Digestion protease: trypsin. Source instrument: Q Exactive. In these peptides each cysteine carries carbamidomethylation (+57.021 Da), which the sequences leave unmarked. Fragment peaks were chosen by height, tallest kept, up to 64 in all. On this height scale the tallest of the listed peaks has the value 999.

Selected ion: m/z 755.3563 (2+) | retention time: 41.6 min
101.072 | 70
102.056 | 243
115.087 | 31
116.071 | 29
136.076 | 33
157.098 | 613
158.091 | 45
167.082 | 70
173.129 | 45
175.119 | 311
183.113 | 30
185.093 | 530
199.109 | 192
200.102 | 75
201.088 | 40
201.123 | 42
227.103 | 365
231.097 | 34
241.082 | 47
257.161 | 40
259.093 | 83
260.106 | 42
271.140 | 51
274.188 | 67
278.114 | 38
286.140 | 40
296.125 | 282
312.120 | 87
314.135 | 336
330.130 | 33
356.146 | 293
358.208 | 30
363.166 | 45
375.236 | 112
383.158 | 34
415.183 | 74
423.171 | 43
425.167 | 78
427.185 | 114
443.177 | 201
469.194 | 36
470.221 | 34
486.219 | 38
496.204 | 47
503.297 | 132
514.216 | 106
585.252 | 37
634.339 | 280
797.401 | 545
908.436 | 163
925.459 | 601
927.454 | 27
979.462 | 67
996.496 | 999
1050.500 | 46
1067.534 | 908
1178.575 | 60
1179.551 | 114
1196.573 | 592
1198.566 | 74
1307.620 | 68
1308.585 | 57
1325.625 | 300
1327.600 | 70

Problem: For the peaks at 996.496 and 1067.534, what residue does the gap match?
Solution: The spacing of 71.038 matches alanine (A), whose residue mass is 71.037.

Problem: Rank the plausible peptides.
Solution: SPEEAAQYMQTVR (confidence 99%)

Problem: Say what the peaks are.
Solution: 101.07: immonium Q | 102.06: immonium E | 136.08: immonium Y | 157.10: a2 | 158.09: y1-NH3 | 167.08: b2-H2O | 173.13: internal TV-CO | 175.12: y1 | 183.11: internal TV-H2O | 185.09: b2 | 199.11: internal PE-CO | 200.10: internal AQ | 201.09: internal EA | 201.12: internal TV | 227.10: internal PE | 231.10: internal EE-CO | 241.08: internal EE-H2O | 257.16: y2-NH3 | 259.09: internal EE | 260.11: internal MQ | 271.14: internal AAQ | 274.19: y2 | 286.14: a3 | 296.13: b3-H2O | 312.12: internal EEA-H2O | 314.14: b3 | 330.13: internal EEA | 356.15: internal PEE | 358.21: y3-NH3 | 363.17: internal AQY | 375.24: y3 | 415.18: a4 | 423.17: internal QYM | 425.17: b4-H2O | 427.19: internal PEEA | 443.18: b4 | 486.22: a5 | 496.20: b5-H2O | 503.30: y4 | 514.22: b5 | 585.25: b6 | 634.34: y5 | 797.40: y6 | 908.44: y7-NH3 | 925.46: y7 | 979.46: y8-NH3 | 996.50: y8 | 1050.50: y9-NH3 | 1067.53: y9 | 1178.58: y10-H2O | 1179.55: y10-NH3 | 1196.57: y10 | 1307.62: y11-H2O | 1308.59: y11-NH3 | 1325.63: y11

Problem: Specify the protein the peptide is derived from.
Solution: Aspartyl/glutamyl-tRNA(Asn/Gln) amidotransferase subunit B (gatB, A0A0B7GYJ2, Treponema phagedenis), residues 172 to 184.